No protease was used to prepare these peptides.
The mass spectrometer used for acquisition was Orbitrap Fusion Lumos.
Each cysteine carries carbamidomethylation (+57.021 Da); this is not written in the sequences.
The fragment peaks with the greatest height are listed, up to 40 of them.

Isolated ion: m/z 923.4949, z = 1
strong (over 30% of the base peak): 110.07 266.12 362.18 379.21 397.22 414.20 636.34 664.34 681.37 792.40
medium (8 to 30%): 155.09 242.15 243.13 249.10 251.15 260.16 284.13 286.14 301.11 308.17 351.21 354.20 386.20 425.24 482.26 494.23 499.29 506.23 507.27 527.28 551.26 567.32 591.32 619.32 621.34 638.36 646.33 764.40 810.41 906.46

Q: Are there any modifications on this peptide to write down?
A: None to report.

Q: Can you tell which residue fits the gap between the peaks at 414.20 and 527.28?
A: Measured gap 113.08 versus residue mass 113.08: a match to leucine or isoleucine (L/I).

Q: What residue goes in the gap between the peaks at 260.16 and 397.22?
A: Observed 137.06, residue mass 137.06, matched to histidine (H).

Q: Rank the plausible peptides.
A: GLDAGLHQL (0.99)

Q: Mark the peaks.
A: 110.07 is imm. H | 242.15 is y2-H2O | 251.15 is LH internal | 260.16 is y2 | 266.12 is HQ internal | 286.14 is b3 | 308.17 is GLH internal | 379.21 is y3-H2O | 386.20 is a5 | 397.22 is y3 | 414.20 is b5 | 499.29 is a6 | 527.28 is b6 | 567.32 is y5 | 621.34 is y6-NH3 | 636.34 is a7 | 638.36 is y6 | 646.33 is b7-H2O | 664.34 is b7 | 764.40 is a8 | 792.40 is b8 | 906.46 is parent-NH3

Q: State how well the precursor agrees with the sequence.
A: Against the calculated m/z of 923.4945, the error is +0.4 ppm.

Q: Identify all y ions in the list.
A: y2, y3, y5 and y6.